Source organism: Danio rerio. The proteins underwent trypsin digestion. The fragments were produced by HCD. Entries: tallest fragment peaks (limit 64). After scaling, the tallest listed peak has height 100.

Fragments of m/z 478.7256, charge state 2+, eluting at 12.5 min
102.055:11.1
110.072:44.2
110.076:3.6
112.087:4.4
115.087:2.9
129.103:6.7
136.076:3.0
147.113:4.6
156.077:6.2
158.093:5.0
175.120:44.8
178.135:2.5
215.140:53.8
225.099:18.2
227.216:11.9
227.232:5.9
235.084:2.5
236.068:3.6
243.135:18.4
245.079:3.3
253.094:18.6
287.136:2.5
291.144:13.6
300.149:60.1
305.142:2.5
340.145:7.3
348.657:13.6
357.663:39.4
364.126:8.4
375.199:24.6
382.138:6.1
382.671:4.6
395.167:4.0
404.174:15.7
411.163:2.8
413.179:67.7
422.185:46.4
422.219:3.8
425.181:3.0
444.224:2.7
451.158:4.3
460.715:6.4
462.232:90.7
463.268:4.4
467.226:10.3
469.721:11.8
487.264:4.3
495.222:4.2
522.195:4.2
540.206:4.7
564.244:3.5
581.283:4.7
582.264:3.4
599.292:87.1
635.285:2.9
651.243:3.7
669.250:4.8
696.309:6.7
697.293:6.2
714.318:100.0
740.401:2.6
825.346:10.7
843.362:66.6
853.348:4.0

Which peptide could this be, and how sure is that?
IEDHSAER
Confidence in the match: 99%

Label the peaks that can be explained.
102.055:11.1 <immonium E>
110.072:44.2 <immonium H>
110.076:3.6 <n/a>
112.087:4.4 <immonium R-NH3>
115.087:2.9 <n/a>
129.103:6.7 <n/a>
136.076:3.0 <n/a>
147.113:4.6 <n/a>
156.077:6.2 <n/a>
158.093:5.0 <y1-NH3>
175.120:44.8 <y1>
178.135:2.5 <n/a>
215.140:53.8 <a2>
225.099:18.2 <internal HS>
227.216:11.9 <n/a>
227.232:5.9 <n/a>
235.084:2.5 <n/a>
236.068:3.6 <n/a>
243.135:18.4 <b2>
245.079:3.3 <internal ED>
253.094:18.6 <internal DH>
287.136:2.5 <y2-NH3>
291.144:13.6 <y5-H2O(2+)>
300.149:60.1 <y5(2+)>
305.142:2.5 <n/a>
340.145:7.3 <n/a>
348.657:13.6 <y6-H2O(2+)>
357.663:39.4 <y6(2+)>
364.126:8.4 <internal EDH-H2O>
375.199:24.6 <y3>
382.138:6.1 <internal EDH>
382.671:4.6 <n/a>
395.167:4.0 <n/a>
404.174:15.7 <n/a>
411.163:2.8 <internal DHSA>
413.179:67.7 <y7-H2O(2+)>
422.185:46.4 <y7(2+)>
422.219:3.8 <n/a>
425.181:3.0 <internal HSAE>
444.224:2.7 <y4-H2O>
451.158:4.3 <n/a>
460.715:6.4 <n/a>
462.232:90.7 <y4>
463.268:4.4 <n/a>
467.226:10.3 <a4>
469.721:11.8 <precursor-H2O(2+)>
487.264:4.3 <n/a>
495.222:4.2 <b4>
522.195:4.2 <n/a>
540.206:4.7 <n/a>
564.244:3.5 <b5-H2O>
581.283:4.7 <y5-H2O>
582.264:3.4 <y5-NH3>
599.292:87.1 <y5>
635.285:2.9 <b6-H2O>
651.243:3.7 <n/a>
669.250:4.8 <n/a>
696.309:6.7 <y6-H2O>
697.293:6.2 <y6-NH3>
714.318:100.0 <y6>
740.401:2.6 <n/a>
825.346:10.7 <y7-H2O>
843.362:66.6 <y7>
853.348:4.0 <n/a>

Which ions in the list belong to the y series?
y1, y3, y4, y5, y6 and y7.

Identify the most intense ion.
m/z 714.318, ion y6, the last 6 residues (DHSAER), charge 1+.

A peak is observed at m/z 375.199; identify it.
The peak at m/z 375.199 belongs to y3, i.e. the last 3 residues (AER), charge 1+.

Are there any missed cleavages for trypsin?
The peptide contains none.